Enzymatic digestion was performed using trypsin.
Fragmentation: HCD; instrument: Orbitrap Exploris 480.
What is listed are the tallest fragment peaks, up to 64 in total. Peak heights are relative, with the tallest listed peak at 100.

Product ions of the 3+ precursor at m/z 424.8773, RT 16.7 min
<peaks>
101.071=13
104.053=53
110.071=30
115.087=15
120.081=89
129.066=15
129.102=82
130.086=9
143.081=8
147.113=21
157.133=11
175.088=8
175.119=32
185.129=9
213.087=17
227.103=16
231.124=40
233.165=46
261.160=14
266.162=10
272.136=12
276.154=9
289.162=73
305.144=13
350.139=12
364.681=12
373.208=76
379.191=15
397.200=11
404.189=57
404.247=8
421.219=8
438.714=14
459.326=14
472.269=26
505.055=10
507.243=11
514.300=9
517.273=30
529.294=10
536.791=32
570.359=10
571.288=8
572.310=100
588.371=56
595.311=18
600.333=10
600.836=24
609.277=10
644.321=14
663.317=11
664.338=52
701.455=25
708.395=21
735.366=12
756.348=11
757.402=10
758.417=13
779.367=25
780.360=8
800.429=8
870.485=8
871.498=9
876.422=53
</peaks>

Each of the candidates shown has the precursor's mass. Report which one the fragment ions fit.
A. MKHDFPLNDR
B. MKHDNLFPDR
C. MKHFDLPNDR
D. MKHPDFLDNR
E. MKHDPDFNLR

D

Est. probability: 99%
Annotated peaks: 175.119 = y(1)+, 289.162 = y(2)+, 404.189 = y(3)+, 517.273 = y(4)+, 664.338 = y(5)+, 779.367 = y(6)+, 876.422 = y(7)+, 438.714 = y(7)++, 507.243 = y(8)++, 571.288 = y(9)++, 397.200 = b(3)+, 609.277 = b(5)+, 305.144 = b(5)++, 756.348 = b(6)+, 272.136 = y(2)-NH3+, 379.191 = b(3)-H2O+, 104.053 = imm. M, 110.071 = imm. H, 120.081 = imm. F
Likely interfering peptide: AGGSKLLDGVPEK (3+), giving 129.066 = b(2)+, 147.113 = y(1)+, 276.154 = y(2)+, 373.208 = y(3)+, 514.300 = b(6)+, 529.294 = y(5)+, 644.321 = y(6)+